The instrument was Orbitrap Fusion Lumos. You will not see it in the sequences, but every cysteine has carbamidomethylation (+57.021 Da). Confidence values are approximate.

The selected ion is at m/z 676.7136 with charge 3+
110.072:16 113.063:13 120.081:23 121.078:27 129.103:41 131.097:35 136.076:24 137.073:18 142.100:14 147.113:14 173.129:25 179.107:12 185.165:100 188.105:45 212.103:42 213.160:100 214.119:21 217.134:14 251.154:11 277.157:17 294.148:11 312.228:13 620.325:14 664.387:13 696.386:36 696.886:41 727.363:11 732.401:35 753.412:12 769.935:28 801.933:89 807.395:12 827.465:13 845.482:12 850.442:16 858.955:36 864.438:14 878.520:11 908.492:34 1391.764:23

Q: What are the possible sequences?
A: VLVNPNPSFSKLPEVLM(ox)K, very strong, 99%

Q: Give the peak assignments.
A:
120.081  imm F
129.103  y1-H2O+
147.113  y1+
185.165  a2+
212.103  internal NP
213.160  b2+
214.119  internal VN
294.148  y2+
312.228  b3+
664.387  y12-CH4SO++
696.386  y12++
696.886  y12++ isotope
732.401  y6+
753.412  y13++
769.935  y14-CH4SO++
801.933  y14++
827.465  y7-H2O+
845.482  y7+
850.442  y15-NH3++
858.955  y15++
908.492  y16++
1391.764  y12+

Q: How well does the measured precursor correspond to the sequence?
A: Error +3.2 ppm vs. calculated m/z 676.7115.

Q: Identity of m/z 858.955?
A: The m/z 858.955 peak is y15++, meaning the last 15 residues (NPNPSFSKLPEVLMK), charge 2+.

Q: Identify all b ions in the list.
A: b2 and b3.